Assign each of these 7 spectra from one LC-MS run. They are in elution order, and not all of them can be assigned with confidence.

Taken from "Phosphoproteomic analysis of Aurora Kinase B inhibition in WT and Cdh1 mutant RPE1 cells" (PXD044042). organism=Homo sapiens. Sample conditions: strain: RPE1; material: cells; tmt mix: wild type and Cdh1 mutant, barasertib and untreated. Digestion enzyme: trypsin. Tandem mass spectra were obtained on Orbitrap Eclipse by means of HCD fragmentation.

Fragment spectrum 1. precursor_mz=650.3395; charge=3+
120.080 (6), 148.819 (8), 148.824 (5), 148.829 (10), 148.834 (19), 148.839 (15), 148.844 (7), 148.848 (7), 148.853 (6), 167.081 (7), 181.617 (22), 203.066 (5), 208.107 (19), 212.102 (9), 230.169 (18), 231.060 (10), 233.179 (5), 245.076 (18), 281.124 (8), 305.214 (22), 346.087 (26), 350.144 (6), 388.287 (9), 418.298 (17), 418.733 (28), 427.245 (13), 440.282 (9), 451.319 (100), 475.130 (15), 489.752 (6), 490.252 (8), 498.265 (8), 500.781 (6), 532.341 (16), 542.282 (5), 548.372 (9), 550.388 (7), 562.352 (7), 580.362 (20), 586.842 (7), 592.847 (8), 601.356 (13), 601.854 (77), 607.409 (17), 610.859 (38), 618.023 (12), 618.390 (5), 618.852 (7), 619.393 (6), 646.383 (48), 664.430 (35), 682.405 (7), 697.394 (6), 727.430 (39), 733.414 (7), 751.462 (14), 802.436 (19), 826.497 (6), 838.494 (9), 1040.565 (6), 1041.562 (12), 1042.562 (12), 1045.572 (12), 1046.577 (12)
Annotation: 305.21 is whole tag | 418.30 is b1 | 451.32 is y1 | 532.34 is b2 | 550.39 is y2 | 607.41 is y3 | 618.39 is a3 | 646.38 is b3 | 664.43 is y4 | 733.41 is b4 | 751.46 is y5 | 802.44 is b5-H3PO4 | 838.49 is y6
Plausible peptides:
- (tmtpro)-LNNSS(ph)PNSSGGVK(tmtpro) (confidence 0.98)

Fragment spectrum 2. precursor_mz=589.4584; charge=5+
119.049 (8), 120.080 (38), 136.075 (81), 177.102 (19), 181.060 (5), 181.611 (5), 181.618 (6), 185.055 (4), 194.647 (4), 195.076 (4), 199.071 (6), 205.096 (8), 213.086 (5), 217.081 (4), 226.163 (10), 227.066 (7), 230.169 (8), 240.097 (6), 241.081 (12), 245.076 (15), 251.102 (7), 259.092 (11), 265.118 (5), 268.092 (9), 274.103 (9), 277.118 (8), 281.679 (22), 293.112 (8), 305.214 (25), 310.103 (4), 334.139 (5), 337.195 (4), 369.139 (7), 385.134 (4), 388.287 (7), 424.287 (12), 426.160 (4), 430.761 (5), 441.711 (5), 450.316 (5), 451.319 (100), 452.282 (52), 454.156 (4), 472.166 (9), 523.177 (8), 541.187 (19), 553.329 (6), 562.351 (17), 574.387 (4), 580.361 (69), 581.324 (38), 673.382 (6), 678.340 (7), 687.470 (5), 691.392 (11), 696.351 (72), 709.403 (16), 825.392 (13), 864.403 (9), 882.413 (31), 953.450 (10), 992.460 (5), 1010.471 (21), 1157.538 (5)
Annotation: 120.08 is imm. F | 136.08 is imm. Y | 177.10 is int(GF-CO) | 199.07 is int(SE-H2O) | 205.10 is int(GF) | 217.08 is int(SE) | 226.16 is y1²⁺ | 227.07 is int(ED-H2O) | 241.08 is int(EE-H2O) | 245.08 is int(ED) | 259.09 is int(EE) | 265.12 is int(YE-CO) | 274.10 is int(TGD) | 277.12 is int(FE) | 281.68 is y2-H2O²⁺ | 293.11 is int(YE) | 305.21 is whole tag | 334.14 is int(GFE) | 424.29 is a1 | 451.32 is y1 | 452.28 is b1 | 553.33 is a2 | 562.35 is y2-H2O | 580.36 is y2 | 581.32 is b2 | 678.34 is b3-H2O | 691.39 is y3-H2O | 696.35 is b3 | 709.40 is y3 | 825.39 is b4 | 864.40 is b5-H2O | 882.41 is b5 | 953.45 is b6 | 992.46 is b7-H2O | 1010.47 is b7 | 1157.54 is b8
Plausible peptides:
- (tmtpro)-FEDEGAGFEES(ph)SETGDYEEK(tmtpro) (confidence 0.35)
- (tmtpro)-FEDEGAGFEESS(ph)ETGDYEEK(tmtpro) (confidence 0.30)
- (tmtpro)-FEDEGAGFEESSET(ph)GDYEEK(tmtpro) (confidence 0.20)
- (tmtpro)-FEDEGAGFEESSETGDY(ph)EEK(tmtpro) (confidence 0.10)

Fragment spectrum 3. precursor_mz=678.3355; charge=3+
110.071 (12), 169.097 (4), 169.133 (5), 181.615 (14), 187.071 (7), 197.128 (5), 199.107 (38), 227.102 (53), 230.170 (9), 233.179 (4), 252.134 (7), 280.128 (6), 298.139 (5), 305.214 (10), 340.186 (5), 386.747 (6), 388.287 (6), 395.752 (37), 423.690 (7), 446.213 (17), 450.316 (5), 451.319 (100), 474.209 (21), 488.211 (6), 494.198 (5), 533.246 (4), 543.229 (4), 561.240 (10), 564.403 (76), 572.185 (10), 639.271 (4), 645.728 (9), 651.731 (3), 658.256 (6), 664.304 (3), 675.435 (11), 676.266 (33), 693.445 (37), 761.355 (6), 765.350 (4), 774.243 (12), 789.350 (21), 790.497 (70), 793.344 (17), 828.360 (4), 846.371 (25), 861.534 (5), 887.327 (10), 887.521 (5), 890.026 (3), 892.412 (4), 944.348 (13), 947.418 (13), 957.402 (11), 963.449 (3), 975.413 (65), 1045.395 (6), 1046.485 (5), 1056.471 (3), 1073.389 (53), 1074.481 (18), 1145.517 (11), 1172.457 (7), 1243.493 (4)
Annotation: 110.07 is imm. H | 169.10 is int(AP) | 187.07 is int(GE) | 199.11 is int(PE-CO) | 227.10 is int(PE) | 280.13 is b3-H3PO4 | 298.14 is int(APE) | 305.21 is whole tag | 340.19 is int(PEI) | 386.75 is y4-H2O²⁺ | 395.75 is y4²⁺ | 423.69 is b9-H3PO4²⁺ | 451.32 is y1 | 474.21 is b5-H3PO4 | 488.21 is b10-H3PO4²⁺ | 494.20 is int(PGHSD) | 561.24 is b6-H3PO4 | 564.40 is y2 | 572.19 is b5 | 675.44 is y3-H2O | 676.27 is b7-H3PO4 | 693.45 is y3 | 774.24 is b7 | 789.35 is b8-H3PO4 | 790.50 is y4 | 846.37 is b9-H3PO4 | 861.53 is y5 | 887.33 is b8 | 944.35 is b9 | 975.41 is b10-H3PO4 | 1045.40 is a10 | 1073.39 is b10 | 1074.48 is b11-H3PO4 | 1145.52 is b12-H3PO4 | 1172.46 is b11 | 1243.49 is b12
Plausible peptides:
- (ac)-AS(ph)PGHSDLGEVAPEIK(tmtpro) (confidence 0.98)

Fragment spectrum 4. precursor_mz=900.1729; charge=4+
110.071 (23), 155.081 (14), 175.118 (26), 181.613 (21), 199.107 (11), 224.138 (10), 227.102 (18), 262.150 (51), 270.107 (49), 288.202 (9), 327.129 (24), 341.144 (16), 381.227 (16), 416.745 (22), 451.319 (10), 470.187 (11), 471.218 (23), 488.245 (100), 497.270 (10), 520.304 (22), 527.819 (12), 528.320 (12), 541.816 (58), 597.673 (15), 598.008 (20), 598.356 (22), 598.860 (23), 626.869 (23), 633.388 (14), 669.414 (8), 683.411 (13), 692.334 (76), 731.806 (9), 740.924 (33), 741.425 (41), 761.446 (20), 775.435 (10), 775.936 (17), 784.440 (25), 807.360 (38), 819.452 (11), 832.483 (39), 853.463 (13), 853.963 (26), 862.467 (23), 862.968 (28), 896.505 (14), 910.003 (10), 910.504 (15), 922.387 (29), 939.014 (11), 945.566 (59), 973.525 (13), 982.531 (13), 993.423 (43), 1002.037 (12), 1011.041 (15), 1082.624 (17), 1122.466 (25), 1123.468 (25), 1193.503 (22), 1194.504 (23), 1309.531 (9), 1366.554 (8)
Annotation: 110.07 is imm. H | 155.08 is int(GP) | 175.12 is y1 | 199.11 is int(PE-CO) | 227.10 is int(PE) | 262.15 is y2 | 270.11 is int(PGD) | 327.13 is int(GPGD) | 341.14 is int(PGDA) | 470.19 is int(PGDAE) | 471.22 is y4-NH3 | 488.25 is y4 | 520.30 is b2 | 541.82 is b7²⁺ | 598.36 is b8²⁺ | 598.86 is b8²⁺ 13C | 626.87 is b9²⁺ | 633.39 is b3 | 683.41 is b10²⁺ | 692.33 is y6 | 731.81 is y14²⁺ | 740.92 is b11²⁺ | 741.43 is b11²⁺ 13C | 761.45 is b4 | 775.44 is b12-H2O²⁺ | 775.94 is b12-H2O²⁺ 13C | 784.44 is b12²⁺ | 807.36 is y7 | 832.48 is b5 | 862.47 is b14-H3PO4²⁺ | 862.97 is b14-H3PO4²⁺ 13C | 922.39 is y8 | 945.57 is b6 | 993.42 is y9 | 1082.62 is b7 | 1122.47 is y10 | 1123.47 is y10 13C | 1193.50 is y11 | 1194.50 is y11 13C
Plausible peptides:
- (tmtpro)-SQLQALHIGLDSSS(ph)IGSGPGDAEADDGFPESR (confidence 0.35)
- (tmtpro)-SQLQALHIGLDS(ph)SSIGSGPGDAEADDGFPESR (confidence 0.35)
- (tmtpro)-SQLQALHIGLDSS(ph)SIGSGPGDAEADDGFPESR (confidence 0.25)
- (tmtpro)-SQLQALHIGLDSSSIGS(ph)GPGDAEADDGFPESR (confidence 0.05)

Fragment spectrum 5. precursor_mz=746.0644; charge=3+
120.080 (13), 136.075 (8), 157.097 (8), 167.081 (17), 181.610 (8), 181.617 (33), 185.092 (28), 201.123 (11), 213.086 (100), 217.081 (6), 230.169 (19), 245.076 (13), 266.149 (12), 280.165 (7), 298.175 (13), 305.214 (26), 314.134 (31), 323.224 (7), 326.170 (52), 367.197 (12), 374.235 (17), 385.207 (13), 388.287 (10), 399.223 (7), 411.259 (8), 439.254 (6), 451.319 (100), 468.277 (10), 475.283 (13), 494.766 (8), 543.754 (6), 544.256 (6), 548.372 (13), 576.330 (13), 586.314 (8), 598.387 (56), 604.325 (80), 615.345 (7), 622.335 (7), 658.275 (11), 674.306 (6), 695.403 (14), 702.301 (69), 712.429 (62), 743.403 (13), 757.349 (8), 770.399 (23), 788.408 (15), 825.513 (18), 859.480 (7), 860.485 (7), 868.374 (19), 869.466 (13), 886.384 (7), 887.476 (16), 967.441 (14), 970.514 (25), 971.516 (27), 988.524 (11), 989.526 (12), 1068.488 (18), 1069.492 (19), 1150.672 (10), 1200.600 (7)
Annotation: 120.08 is imm. F | 157.10 is int(PS-CO) | 167.08 is int(PS-H2O) | 185.09 is int(PS) | 201.12 is int(VT) | 213.09 is int(PD) | 280.17 is int(VTP-H2O) | 298.18 is int(VTP) | 305.21 is whole tag | 314.13 is int(EPS) | 326.17 is int(PDL) | 385.21 is int(PSVT) | 439.25 is int(PDLL) | 451.32 is y1 | 475.28 is b2-H3PO4 | 598.39 is y2 | 604.33 is b3-H3PO4 | 674.31 is a3 | 695.40 is y3-NH3 | 702.30 is b3 | 712.43 is y3 | 788.41 is b5-H3PO4 | 825.51 is y4 | 868.37 is b5-H2O | 886.38 is b5 | 887.48 is b6-H3PO4 | 967.44 is b6-H2O | 988.52 is b7-H3PO4 | 989.53 is b7-H3PO4 13C | 1068.49 is b7-H2O | 1069.49 is b7-H2O 13C | 1150.67 is y7 | 1200.60 is b9-H3PO4
Plausible peptides:
- (tmtpro)-S(ph)TEPSVTPDLLNFK(tmtpro) (confidence 0.85)
- (tmtpro)-ST(ph)EPSVTPDLLNFK(tmtpro) (confidence 0.10)

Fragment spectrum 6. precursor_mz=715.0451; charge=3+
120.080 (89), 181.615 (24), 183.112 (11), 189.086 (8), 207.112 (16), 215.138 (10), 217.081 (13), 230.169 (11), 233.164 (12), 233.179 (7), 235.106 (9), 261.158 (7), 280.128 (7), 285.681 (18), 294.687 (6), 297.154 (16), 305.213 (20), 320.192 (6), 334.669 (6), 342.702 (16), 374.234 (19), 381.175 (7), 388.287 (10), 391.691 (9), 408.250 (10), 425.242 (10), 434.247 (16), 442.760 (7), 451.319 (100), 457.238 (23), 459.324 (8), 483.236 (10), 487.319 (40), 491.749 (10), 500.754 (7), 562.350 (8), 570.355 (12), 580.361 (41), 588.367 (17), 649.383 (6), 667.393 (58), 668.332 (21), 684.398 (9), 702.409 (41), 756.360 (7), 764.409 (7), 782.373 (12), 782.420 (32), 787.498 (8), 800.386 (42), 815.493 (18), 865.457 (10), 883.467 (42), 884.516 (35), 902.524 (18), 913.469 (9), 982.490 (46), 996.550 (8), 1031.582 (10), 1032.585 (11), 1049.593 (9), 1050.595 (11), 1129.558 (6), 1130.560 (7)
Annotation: 120.08 is imm. F | 189.09 is int(TD-CO) | 207.11 is int(SF-CO) | 215.14 is int(LT) | 217.08 is int(TD) | 233.16 is int(FL-CO) | 235.11 is int(SF) | 261.16 is int(FL) | 305.21 is whole tag | 451.32 is y1 | 487.32 is b2-H3PO4 | 562.35 is y2-H2O | 580.36 is y2 | 588.37 is b3-H3PO4 | 649.38 is y3-H2O | 667.39 is y3 | 668.33 is b3-H2O | 702.41 is b4-H3PO4 | 764.41 is y4-H2O | 782.37 is b4-H2O | 782.42 is y4 | 800.39 is b4 | 815.49 is b5-H3PO4 | 865.46 is y5-H2O | 883.47 is y5 | 902.52 is b6-H3PO4 | 913.47 is b5 | 982.49 is b6-H2O | 996.55 is y6 | 1049.59 is b7-H3PO4 | 1050.60 is b7-H3PO4 13C | 1129.56 is b7-H2O | 1130.56 is b7-H2O 13C
Plausible peptides:
- (tmtpro)-S(ph)LTNLSFLTDSEK(tmtpro) (confidence 0.99)

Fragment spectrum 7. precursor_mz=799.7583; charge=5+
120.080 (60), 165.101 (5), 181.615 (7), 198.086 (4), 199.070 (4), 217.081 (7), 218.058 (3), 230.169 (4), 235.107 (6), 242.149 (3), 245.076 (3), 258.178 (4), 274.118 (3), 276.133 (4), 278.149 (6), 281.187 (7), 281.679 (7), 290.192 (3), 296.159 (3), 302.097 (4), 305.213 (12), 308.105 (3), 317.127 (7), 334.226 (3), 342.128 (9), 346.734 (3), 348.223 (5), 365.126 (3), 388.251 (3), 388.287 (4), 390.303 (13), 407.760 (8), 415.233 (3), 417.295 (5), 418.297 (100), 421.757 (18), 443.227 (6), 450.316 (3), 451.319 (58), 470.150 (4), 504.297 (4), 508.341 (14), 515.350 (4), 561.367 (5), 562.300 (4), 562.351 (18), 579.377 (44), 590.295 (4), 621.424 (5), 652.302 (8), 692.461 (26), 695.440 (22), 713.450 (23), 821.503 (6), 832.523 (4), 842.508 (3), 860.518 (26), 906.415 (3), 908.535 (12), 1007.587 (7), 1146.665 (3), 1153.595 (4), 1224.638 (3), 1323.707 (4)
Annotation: 120.08 is imm. F | 199.07 is int(DT-H2O) | 217.08 is int(DT) | 218.06 is int(C(cam)G) | 242.15 is int(LQ) | 245.08 is int(DE) | 276.13 is int(FQ) | 278.15 is int(PPT-H2O) | 281.68 is y2-NH3²⁺ | 290.19 is y2²⁺ | 296.16 is int(PPT) | 302.10 is int(GED) | 305.21 is whole tag | 308.11 is int(FC(cam)) | 317.13 is int(C(cam)GV) | 346.73 is y3²⁺ | 365.13 is int(FC(cam)G) | 390.30 is a1 | 418.30 is b1 | 443.23 is int(PPTF) | 451.32 is y1 | 515.35 is b2 | 561.37 is y2-H2O | 562.35 is y2-NH3 | 579.38 is y2 | 590.30 is int(PPTFF) | 692.46 is y3 | 695.44 is b4-H2O | 713.45 is b4 | 821.50 is y4 | 832.52 is a5 | 842.51 is b5-H2O | 860.52 is b5 | 908.54 is y5 | 1007.59 is b6 | 1224.64 is b8 | 1323.71 is b9
Plausible peptides:
- (tmtpro)-LPPTFFC(cam)GVC(cam)S(ph)DTDEDNGNGEDFQSELQK(tmtpro) (confidence 0.60)
- (tmtpro)-LPPTFFC(cam)GVC(cam)SDT(ph)DEDNGNGEDFQSELQK(tmtpro) (confidence 0.30)